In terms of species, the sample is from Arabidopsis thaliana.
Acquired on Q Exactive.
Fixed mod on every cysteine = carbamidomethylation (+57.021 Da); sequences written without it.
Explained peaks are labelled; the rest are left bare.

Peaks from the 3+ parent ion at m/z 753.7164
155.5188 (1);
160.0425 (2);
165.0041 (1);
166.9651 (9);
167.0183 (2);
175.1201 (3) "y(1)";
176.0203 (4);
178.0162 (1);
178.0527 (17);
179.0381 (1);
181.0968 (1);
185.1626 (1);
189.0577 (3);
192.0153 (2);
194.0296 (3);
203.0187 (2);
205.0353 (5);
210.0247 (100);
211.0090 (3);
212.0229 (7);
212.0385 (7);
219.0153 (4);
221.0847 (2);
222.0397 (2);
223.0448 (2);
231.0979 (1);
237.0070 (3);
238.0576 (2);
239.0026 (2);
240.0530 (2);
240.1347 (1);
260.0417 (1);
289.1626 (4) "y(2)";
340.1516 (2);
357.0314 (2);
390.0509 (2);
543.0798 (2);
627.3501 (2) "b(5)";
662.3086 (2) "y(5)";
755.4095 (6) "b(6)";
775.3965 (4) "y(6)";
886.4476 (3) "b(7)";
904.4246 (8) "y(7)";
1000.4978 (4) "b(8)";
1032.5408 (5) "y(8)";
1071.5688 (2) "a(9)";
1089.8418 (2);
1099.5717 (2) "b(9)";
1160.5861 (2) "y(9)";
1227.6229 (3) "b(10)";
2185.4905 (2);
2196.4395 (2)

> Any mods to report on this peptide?
Modifications to report: none.

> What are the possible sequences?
{"RVEELQMNVQKELNCVNR": "confident, 99%"}

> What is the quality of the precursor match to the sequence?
+0.6 ppm, based on a calculated m/z of 753.7159.

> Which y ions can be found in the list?
y1, y2, y5, y6, y7, y8 and y9.